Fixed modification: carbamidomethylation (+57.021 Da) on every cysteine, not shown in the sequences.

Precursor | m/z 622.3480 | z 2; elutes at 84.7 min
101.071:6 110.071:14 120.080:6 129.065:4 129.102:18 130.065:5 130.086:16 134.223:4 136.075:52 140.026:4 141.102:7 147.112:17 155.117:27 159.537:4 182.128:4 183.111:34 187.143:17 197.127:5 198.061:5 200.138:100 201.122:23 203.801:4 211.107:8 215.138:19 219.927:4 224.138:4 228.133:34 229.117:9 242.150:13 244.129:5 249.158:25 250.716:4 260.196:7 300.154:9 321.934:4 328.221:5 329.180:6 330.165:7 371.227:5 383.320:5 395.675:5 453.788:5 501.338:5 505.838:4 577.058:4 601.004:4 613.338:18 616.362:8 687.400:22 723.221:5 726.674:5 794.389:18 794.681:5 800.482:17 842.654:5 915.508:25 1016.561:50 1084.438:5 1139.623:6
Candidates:
- NLTDLADLQIK (confidence 0.99)
Modifications: none
Formula: C54H94N14O19
Explained intensity: 61%
Bond coverage: 8 of 10
Protein match: Sorting nexin (bma-snx-6, A0A0J9XZ67)
Location: 414-424
Precursor neutral mass: 1242.681 Da
Order taken from the database: N1-L2, L8-Q9
Marked peaks: y_1 = 147.112; y_2 = 260.196; y_4 = 501.338; y_5 = 616.362; y_6 = 687.400; y_7 = 800.482; y_8 = 915.508; y_9 = 1016.561; b_2 = 228.133; b_3 = 329.180; y_1-H2O = 129.102; y_1-NH3 = 130.086; y_3-NH3 = 371.227; b_2-NH3 = 211.107; a_2 = 200.138; parent-H2O^2+ = 613.338; internal LT-CO = 187.143; internal LT-H2O = 197.127; internal DL-CO = 201.122; internal LT = 215.138; internal DL = 229.117; internal LQ = 242.150; internal DLA = 300.154; internal LTD = 330.165; imm. Q = 101.071

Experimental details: This one is from Brugia malayi. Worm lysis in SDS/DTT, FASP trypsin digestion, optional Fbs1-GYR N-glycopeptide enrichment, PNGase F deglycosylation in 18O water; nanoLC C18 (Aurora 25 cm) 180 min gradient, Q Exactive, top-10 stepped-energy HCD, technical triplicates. The sample: material: whole worms; time: adult female; treatment: PNGase F deglycosylation in 18O water; extract: total tryptic peptides (no enrichment). The proteins were cleaved with trypsin. Fragmentation by HCD; spectra measured on Q Exactive.